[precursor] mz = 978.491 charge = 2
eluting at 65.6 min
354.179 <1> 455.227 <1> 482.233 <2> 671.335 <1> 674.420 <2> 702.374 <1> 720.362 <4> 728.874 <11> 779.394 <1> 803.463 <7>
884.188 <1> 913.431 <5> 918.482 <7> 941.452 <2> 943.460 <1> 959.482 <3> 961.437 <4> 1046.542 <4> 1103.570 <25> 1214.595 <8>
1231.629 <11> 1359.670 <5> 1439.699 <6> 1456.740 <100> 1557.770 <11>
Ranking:
1. GGVGQTPQQGQDESSVLLR (0.99)
Share of listed intensity explained: 82% | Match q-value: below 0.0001 | Source protein: RNA pseudouridine synthase domain containing protein (BN1205_108140, B9QMH6) | Protein positions: 6026-6044 | Taxon: Toxoplasma gondii
Identified fragments:
int PQQ	354.179
int QTPQ	455.227
b6-H2O	482.233
y6	674.420
y13-NH3 2+	720.362
y13 2+	728.874
y14 2+	779.394
y7	803.463
y8	918.482
y9	1046.542
y10	1103.570
y11-NH3	1214.595
y11	1231.629
y13	1456.740

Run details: Organisms in this study: Homo sapiens and Toxoplasma gondii RH. Recorded for this sample: strain: RH AP2XII-1 mAID / AP2XI-2 mAID; material: infected human foreskin fibroblast cells; genotype: AP2XII-1 and AP2XI-2 conditional double knockdown (auxin-inducible degron); treatment: indole-3-acetic acid (AP2 depletion); time: 48 h; medium: DMEM with 10% fetal bovine serum. The protease here was trypsin. Spectrometer: Q Exactive HF.